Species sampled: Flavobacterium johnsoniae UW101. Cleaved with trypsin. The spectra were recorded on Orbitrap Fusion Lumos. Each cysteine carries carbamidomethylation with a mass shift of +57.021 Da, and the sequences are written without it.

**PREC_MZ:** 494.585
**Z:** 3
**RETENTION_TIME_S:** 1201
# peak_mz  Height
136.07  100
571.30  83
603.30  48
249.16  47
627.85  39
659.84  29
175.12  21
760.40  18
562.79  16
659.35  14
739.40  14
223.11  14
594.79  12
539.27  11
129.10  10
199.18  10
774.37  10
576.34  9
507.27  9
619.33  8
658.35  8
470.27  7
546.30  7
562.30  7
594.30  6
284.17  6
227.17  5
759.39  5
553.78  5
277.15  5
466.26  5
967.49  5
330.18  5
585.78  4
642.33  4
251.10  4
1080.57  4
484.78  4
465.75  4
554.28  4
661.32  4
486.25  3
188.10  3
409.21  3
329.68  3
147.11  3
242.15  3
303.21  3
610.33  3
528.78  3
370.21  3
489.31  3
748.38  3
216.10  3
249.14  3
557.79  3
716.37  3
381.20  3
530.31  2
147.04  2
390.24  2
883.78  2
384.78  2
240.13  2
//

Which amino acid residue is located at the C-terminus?
R (arginine).

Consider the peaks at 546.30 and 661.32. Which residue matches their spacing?
gap=115.02; residue=aspartate (D); residue mass=115.03

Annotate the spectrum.
136.07 = Imm-Y; 175.12 = y1; 242.15 = int LQ; 249.16 = a2; 277.15 = b2; 303.21 = y2; 409.21 = y6(2+); 465.75 = y7(2+); 507.27 = y8-CH4SO(2+); 539.27 = y8(2+); 546.30 = y4; 571.30 = y9-CH4SO(2+); 594.30 = y9-H2O(2+); 594.79 = y9-NH3(2+); 603.30 = y9(2+); 627.85 = y10-CH4SO(2+); 659.84 = y10(2+); 661.32 = y5

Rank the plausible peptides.
YLQM(+15.99)IRDENKR [firm]
Likely co-fragmented peptide: SYYSVSKR/2 at m/z 495.25, with 251.10 = b2; 390.24 = y3; 489.31 = y4; 576.34 = y5; 739.40 = y6